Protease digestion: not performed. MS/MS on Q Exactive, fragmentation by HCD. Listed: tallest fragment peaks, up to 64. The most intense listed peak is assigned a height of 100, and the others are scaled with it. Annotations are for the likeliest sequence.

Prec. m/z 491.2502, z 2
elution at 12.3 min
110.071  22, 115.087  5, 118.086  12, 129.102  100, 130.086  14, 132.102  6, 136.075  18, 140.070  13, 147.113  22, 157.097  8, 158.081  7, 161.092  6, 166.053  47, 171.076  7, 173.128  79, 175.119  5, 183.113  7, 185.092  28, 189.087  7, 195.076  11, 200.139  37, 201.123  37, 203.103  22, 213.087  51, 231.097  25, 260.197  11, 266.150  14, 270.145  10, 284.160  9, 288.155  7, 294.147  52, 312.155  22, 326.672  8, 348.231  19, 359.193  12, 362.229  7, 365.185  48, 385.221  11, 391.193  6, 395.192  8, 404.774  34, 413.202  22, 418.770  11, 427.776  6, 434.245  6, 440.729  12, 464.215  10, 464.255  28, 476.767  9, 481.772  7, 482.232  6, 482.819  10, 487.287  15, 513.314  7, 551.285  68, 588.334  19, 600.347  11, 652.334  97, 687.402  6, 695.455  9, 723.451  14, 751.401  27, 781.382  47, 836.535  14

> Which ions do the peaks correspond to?
166.05 y1 +M[Oxidation], 294.15 y2 +K, 365.19 y3 +A, 464.26 y4 +V, 551.29 y5 +S, 652.33 y6 +T, 326.67 y6^2, 751.40 y7 +V, 231.10 b2 +ET, 487.29 y5-CH4SO, 588.33 y6-CH4SO, 687.40 y7-CH4SO, 213.09 b2-H2O, 312.16 b3-H2O, 413.20 b4-H2O, 203.10 a2, 270.15 internal-VTS-H2O, 288.16 internal-VTS, 359.19 internal-TSVA

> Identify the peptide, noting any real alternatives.
ETVTSVAKM[Oxidation] (confidence 99%)